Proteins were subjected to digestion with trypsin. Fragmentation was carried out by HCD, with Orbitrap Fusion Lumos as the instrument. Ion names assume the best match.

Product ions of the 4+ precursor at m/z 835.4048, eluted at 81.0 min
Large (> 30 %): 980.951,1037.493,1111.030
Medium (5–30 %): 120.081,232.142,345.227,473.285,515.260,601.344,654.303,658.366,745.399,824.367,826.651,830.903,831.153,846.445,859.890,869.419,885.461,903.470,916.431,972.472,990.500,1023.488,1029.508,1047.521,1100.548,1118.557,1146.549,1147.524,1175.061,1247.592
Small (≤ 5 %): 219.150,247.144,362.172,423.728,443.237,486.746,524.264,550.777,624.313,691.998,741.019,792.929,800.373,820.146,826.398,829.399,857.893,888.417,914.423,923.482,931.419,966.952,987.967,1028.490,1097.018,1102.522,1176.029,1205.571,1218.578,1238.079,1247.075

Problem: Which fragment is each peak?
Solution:
mz,ion
232.142,y2
345.227,y3
473.285,y4
601.344,y5
658.366,y6
745.399,y7
846.445,y8
423.728,y8 2+
903.470,y9
990.500,y10
1047.521,y11
524.264,y11 2+
1118.557,y12
247.144,b2
362.172,b3
869.419,b7
824.367,b13 2+
859.890,b14 2+
916.431,b15 2+
980.951,b16 2+
654.303,b16 3+
1037.493,b17 2+
691.998,b17 3+
1111.030,b18 2+
741.019,b18 3+
1146.549,b19 2+
1175.061,b20 2+
1218.578,b21 2+
1247.075,b22 2+
885.461,y9-H2O
443.237,y9-H2O 2+
486.746,y10-H2O 2+
1029.508,y11-H2O
515.260,y11-H2O 2+
1100.548,y12-H2O
550.777,y12-H2O 2+
624.313,y13-H2O 2+
1028.490,b17-H2O 2+
1102.522,b18-NH3 2+
1238.079,b22-H2O 2+
219.150,a2
830.903,prec-H2O 4+
831.153,prec-NH3 4+
120.081,imm. F

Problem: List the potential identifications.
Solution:
* VFDLEQHPSC[+57.0215]RYDALEIFAGSGTSGQQLGR, firm

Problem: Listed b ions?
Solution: b2, b3, b7, b13, b14, b15, b16, b17, b18, b19, b20, b21 and b22.

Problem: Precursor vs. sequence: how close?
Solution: The computed m/z is 835.4019; the error is therefore +3.4 ppm.

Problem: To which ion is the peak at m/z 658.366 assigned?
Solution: m/z 658.366 is identified as y6, representing the last 6 residues (GQQLGR), charge 1+.